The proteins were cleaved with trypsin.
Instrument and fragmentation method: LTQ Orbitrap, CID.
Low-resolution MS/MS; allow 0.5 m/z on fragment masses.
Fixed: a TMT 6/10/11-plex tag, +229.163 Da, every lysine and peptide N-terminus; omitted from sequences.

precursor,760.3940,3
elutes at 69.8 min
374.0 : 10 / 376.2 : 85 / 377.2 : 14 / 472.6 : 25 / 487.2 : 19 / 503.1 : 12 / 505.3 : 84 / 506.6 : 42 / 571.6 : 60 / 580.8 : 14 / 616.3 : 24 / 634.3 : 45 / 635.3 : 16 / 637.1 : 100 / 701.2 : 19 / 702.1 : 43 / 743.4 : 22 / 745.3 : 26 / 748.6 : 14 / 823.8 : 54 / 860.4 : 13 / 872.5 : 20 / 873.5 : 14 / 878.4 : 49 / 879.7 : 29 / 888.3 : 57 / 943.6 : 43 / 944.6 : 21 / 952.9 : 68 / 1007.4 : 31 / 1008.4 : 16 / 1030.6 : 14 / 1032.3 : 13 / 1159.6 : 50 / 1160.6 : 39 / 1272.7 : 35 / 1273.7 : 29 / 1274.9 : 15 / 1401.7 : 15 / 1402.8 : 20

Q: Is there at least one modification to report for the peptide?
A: No reportable modification.

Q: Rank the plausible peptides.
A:
  LTWLEASEIEDEEEK: 0.99

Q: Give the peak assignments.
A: y1 = 376.2, y2 = 505.3, y3 = 634.3, y5 = 878.4, y6 = 1007.4, b4 = 743.4, b5 = 872.5, b7 = 1030.6, b8 = 1159.6, b8^2 = 580.8, b9 = 1272.7, b9^2 = 637.1, b10 = 1401.7, b10^2 = 701.2, b12^2 = 823.8, b13^2 = 888.3, b14^2 = 952.9, y2-18 = 487.2, y4-18 = 745.3, y5-18 = 860.4, b8-18^2 = 571.6, y3-18 or y8-18^2 = 616.3, b6 or b14-18^2 = 943.6, y1 M+1 = 377.2, y3 M+1 = 635.3, b5 M+1 = 873.5, y6 M+1 = 1008.4, b8 M+1 = 1160.6, b9 M+1 = 1273.7

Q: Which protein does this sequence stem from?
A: Arf-GAP with Rho-GAP domain, ANK repeat and PH domain-containing protein 1 (ARAP1, Q96P48), residues 1049 to 1063.

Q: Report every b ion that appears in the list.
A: b4, b5, b7, b8, b9, b10, b12, b13 and b14.